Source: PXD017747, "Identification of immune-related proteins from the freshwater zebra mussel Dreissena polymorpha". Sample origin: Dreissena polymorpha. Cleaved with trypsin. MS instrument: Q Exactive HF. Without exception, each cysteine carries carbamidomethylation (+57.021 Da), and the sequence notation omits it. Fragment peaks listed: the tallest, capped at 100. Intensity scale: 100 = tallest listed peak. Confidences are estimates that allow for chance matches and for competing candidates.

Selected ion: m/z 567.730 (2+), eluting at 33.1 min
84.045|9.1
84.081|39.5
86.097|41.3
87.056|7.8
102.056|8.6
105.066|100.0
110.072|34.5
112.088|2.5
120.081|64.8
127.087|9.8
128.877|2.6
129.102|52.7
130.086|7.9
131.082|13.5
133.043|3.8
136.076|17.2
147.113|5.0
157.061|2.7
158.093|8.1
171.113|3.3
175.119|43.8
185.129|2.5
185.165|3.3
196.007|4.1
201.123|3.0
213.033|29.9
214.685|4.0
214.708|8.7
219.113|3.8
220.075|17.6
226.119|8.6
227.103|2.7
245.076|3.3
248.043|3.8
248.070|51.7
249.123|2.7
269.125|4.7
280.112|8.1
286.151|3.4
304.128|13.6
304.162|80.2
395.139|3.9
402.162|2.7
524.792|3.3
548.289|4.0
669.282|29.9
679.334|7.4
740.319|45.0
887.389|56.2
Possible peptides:
1. SCFASYDER, almost certain
PTMs: only the fixed ones
Chemical formula: C47H67N13O18S
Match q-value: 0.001
Protein match: Adenosine deaminase (DPMN_046898, A0A9D4HYM2)
Protein's organism: Dreissena polymorpha
Measured neutral mass: 1133.445 Da
Order not fixed by the main ion series: S1-C2, S5-D7
Annotation: 84.045: immonium E-H2O, 102.056: immonium E, 112.088: immonium R-NH3, 120.081: immonium F, 133.043: immonium C(cam), 136.076: immonium Y, 158.093: y1-NH3, 175.119: y1, 219.113: FA internal, 220.075: a2, 245.076: DE internal, 248.070: b2, 286.151: y2-H2O, 304.162: y2, 395.139: b3, 402.162: y3-NH3, 669.282: y5, 740.319: y6, 887.389: y7